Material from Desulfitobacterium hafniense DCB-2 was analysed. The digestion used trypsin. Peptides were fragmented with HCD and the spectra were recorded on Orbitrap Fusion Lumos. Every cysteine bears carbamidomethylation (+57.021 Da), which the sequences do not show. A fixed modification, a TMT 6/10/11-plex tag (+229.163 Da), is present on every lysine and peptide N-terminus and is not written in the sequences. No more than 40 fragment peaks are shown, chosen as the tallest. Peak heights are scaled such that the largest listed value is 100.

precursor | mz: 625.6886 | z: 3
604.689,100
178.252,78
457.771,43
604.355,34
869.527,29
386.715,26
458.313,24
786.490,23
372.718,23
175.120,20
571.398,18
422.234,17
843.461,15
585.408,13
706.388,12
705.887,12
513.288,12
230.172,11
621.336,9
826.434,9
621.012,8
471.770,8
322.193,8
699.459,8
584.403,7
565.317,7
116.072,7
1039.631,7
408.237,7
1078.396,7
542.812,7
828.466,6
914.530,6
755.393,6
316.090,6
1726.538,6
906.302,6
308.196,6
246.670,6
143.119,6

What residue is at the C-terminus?
Residue: arginine (R).

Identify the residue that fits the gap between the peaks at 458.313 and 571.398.
The match is leucine or isoleucine (L/I): gap 113.085, residue mass 113.084.

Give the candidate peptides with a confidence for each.
1) RQEEAVM(+15.99)SQIGLLR (near certain)

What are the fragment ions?
175.120 = y(1), 230.172 = tag ion, 322.193 = b(3)^2, 386.715 = b(4)^2, 422.234 = b(5)^2, 458.313 = y(4), 471.770 = b(6)^2, 571.398 = y(5), 604.355 = parent-CH4SO^3, 699.459 = y(6), 755.393 = b(4)-NH3, 786.490 = y(7), 826.434 = b(5)-NH3, 843.461 = b(5), 869.527 = y(8)-CH4SO, 1039.631 = y(10)-CH4SO

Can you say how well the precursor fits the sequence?
With a calculated m/z of 625.6822, the error comes to +10.3 ppm.

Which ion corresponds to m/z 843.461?
Peak at m/z 843.461, assigned b(5): the first 5 residues (RQEEA), charge 1+.